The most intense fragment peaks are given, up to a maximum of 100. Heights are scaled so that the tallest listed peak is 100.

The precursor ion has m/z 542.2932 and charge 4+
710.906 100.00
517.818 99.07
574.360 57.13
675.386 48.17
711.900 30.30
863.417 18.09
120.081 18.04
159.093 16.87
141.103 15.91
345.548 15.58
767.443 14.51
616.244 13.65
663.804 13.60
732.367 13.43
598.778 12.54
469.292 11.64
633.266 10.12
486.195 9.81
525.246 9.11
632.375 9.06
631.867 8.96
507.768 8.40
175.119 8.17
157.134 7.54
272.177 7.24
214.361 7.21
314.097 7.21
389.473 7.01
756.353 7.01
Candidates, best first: {"GQGENFLASDIPALLAHTRR": "90%"}
Modified residues: none
Monoisotopic mass: 2165.1341 Da
Bond coverage: 9 of 19
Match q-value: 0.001
Protein match: Glutamine--fructose-6-phosphate aminotransferase [isomerizing] (glmS, A0A1M6E4Q7)
Position in protein: 183-202
Observed mass: 2165.144 Da
Peptide ends: one end was not made by the enzyme
Identified fragments:
| m/z | ion |
|---|---|
| 710.906 | y13++ |
| 517.818 | y9++ |
| 574.360 | y10++ |
| 675.386 | y12++ |
| 120.081 | F immonium |
| 345.548 | y9+++ |
| 767.443 | y14++ |
| 616.244 | b6-NH3+ |
| 469.292 | y8++ |
| 633.266 | b6+ |
| 486.195 | b5+ |
| 631.867 | y11++ |
| 175.119 | y1+ |

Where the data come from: Derived from Desulfofundulus sp. TPOSR. Experimental condition: strain: TPOSR (DSM 110707); genome: GCF_011393055.1; material: cells; treatment: lactate (20 mM) as electron donor; time: mid-exponential phase. Proteins were proteolysed with trypsin. Instrument and fragmentation method: Orbitrap Exploris 480, HCD.